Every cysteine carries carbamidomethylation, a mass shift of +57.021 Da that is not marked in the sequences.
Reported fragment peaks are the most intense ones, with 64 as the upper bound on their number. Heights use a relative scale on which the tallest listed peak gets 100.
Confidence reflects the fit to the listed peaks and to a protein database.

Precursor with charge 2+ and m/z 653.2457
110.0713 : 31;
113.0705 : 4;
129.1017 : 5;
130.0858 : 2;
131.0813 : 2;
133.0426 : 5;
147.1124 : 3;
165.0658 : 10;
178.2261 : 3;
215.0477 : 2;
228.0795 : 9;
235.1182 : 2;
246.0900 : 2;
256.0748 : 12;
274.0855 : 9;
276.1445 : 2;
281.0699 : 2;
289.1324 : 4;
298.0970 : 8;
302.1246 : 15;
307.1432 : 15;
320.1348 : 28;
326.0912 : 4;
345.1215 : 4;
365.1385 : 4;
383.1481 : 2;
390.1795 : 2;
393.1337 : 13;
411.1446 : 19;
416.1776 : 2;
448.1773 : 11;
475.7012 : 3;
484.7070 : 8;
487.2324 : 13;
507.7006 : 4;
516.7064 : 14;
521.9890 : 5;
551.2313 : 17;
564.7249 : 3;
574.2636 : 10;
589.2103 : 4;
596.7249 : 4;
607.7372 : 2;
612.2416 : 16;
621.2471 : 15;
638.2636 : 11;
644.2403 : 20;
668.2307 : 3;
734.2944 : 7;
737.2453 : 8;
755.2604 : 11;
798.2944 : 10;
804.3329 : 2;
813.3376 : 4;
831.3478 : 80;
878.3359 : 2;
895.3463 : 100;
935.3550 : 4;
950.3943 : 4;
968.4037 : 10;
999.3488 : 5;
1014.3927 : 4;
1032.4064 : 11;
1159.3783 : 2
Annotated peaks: 147.11: y1, 307.14: y2, 551.23: y4, 638.26: y5, 798.29: y6, 895.35: y7, 448.18: y7 2+, 1032.41: y8, 516.71: y8 2+, 596.72: y9 2+, 274.09: b2, 411.14: b3, 668.23: b5, 755.26: b6, 999.35: b8, 1159.38: b9, 129.10: y1-H2O, 130.09: y1-NH3, 289.13: y2-H2O, 390.18: y3-CH4SO, 487.23: y4-CH4SO, 574.26: y5-CH4SO, 734.29: y6-CH4SO, 831.35: y7-CH4SO, 416.18: y7-CH4SO 2+, 968.40: y8-CH4SO, 1014.39: y8-H2O, 484.71: y8-CH4SO 2+, 507.70: y8-H2O 2+, 564.72: y9-CH4SO 2+, 256.07: b2-H2O, 393.13: b3-H2O, 737.25: b6-H2O, 935.36: b8-CH4SO, 246.09: a2, 383.15: a3, 621.25: prec-CH4SO 2+, 644.24: prec-H2O 2+, 235.12: int. HP, 298.10: int. CH, 345.12: int. PCS, 589.21: int. PCSPM(+15.99), 110.07: Imm-H, 133.04: Imm-C(cam)
Ranked matches:
1) (+42.01)-ACHPCSPM(+15.99)CK - 0.70
Neutral mass: 1304.477 Da

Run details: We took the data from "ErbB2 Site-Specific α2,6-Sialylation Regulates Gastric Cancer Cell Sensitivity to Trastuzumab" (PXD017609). Sample source (organism): Homo sapiens. Sample conditions: material: ErbB2 immunoprecipitate, gel band. Digestion was done with trypsin. MS/MS on Orbitrap Fusion, fragmentation by HCD.